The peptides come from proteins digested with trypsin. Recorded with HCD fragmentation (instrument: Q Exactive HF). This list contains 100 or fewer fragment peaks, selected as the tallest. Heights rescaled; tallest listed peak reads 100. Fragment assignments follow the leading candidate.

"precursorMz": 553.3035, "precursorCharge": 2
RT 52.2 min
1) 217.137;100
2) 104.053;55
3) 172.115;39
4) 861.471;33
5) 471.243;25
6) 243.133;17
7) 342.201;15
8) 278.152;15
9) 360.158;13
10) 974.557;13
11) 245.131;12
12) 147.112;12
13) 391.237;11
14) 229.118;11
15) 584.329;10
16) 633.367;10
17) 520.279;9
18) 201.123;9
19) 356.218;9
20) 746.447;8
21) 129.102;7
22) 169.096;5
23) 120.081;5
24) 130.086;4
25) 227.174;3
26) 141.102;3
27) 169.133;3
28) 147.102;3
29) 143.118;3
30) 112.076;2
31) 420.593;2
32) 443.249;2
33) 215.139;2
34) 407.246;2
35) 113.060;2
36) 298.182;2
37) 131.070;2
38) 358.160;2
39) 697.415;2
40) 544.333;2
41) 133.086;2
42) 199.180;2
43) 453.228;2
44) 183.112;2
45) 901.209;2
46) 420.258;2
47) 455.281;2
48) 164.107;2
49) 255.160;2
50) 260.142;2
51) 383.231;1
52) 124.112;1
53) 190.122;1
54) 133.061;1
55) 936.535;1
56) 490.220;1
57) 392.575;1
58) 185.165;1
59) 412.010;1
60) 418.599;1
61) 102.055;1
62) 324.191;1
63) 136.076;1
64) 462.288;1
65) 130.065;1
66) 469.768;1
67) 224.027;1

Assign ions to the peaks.
147.112 → y1 +K
278.152 → y2 +M
391.237 → y3 +I
520.279 → y4 +E
633.367 → y5 +L
746.447 → y6 +I
861.471 → y7 +D
974.557 → y8 +L
245.131 → b2 +ML
360.158 → b3 +D
129.102 → y1-H2O
130.086 → y1-NH3
260.142 → y2-H2O
217.137 → a2
199.180 → IL-CO internal
201.123 → LD-CO internal
215.139 → LE-CO internal
227.174 → IL internal
229.118 → LD internal
243.133 → LE internal
342.201 → LDI internal
356.218 → ILE internal
471.243 → DILE internal
102.055 → imm E
104.053 → imm M

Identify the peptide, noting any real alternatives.
MLDILEIMK
P(correct): 0.99